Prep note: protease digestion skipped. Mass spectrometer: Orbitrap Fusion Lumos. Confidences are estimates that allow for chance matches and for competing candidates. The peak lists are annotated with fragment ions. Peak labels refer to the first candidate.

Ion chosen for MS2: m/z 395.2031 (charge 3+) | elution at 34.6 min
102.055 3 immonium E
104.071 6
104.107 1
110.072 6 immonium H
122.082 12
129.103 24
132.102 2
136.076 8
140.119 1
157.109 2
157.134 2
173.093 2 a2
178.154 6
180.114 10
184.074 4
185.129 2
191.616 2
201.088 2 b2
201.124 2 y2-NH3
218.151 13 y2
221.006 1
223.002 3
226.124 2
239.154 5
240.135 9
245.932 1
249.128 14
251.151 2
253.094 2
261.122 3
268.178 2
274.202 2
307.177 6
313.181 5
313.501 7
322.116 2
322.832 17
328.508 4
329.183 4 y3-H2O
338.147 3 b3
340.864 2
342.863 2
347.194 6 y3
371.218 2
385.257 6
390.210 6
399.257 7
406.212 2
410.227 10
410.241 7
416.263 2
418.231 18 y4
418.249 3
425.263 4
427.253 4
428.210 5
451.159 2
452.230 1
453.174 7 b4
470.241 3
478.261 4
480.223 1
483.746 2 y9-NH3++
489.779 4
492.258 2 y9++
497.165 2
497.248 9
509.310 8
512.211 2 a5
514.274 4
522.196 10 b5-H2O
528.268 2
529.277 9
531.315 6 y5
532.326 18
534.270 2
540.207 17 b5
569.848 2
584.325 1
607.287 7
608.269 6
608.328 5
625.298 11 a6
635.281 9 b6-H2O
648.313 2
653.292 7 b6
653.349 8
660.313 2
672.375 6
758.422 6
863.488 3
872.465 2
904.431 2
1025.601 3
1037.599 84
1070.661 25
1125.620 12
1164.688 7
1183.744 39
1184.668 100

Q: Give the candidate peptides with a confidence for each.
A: AEHDSILAEKA (0.99)

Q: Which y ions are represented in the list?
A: y2, y3, y4, y5 and y9.